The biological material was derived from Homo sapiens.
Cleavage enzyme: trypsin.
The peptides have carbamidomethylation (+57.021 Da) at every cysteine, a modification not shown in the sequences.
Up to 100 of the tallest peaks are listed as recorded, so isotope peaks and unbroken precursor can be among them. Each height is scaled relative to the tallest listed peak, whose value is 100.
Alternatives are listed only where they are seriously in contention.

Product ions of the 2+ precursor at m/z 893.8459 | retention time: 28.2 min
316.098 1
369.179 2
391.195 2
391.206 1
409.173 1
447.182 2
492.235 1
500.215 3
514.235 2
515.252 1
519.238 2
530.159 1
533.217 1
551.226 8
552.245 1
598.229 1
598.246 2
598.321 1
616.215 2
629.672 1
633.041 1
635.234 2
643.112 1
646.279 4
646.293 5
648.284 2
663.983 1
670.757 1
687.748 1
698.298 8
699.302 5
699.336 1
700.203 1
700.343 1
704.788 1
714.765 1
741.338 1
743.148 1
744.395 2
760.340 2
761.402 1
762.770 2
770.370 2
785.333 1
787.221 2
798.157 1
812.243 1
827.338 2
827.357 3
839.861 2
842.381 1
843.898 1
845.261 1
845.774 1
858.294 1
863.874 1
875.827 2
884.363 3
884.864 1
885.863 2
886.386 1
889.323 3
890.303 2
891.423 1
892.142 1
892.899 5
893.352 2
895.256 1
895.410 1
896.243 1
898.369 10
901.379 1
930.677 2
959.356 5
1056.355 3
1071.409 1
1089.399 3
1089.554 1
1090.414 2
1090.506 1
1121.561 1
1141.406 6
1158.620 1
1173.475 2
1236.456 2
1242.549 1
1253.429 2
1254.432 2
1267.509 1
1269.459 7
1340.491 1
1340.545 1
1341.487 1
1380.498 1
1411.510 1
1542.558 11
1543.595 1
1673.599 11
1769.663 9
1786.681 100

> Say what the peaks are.
391.20 -> y(3) +ESR, 551.23 -> y(4) +C, 698.30 -> y(5) +F, 827.34 -> y(6) +E, 898.37 -> y(7) +A, 1141.41 -> y(8) +Y(+79.97), 1269.46 -> y(9) +Q, 635.23 -> y(9)++, 1340.49 -> y(10) +A, 670.76 -> y(10)++, 1542.56 -> y(12) +DS, 1673.60 -> y(13) +M, 646.29 -> b(6), 889.32 -> b(7) +Y(+79.97), 1089.40 -> b(9) +AE, 1236.46 -> b(10) +F, 533.22 -> y(4)-H2O, 762.77 -> y(12)-H2O++, 500.22 -> b(5)-H2O, 1071.41 -> b(9)-H2O, 1786.68 -> precursor, 699.30 -> y(5) 13C, 1341.49 -> y(10) 13C

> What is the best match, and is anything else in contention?
#1 IMDSAQY(+79.97)AEFCESR (confidence 0.99)

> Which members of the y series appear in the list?
y3, y4, y5, y6, y7, y8, y9, y10, y12 and y13.

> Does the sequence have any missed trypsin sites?
Zero.

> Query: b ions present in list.
b6, b7, b9 and b10.

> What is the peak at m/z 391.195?
The annotation at m/z 391.195 is y(3), which stands for the last 3 residues (ESR), charge 1+.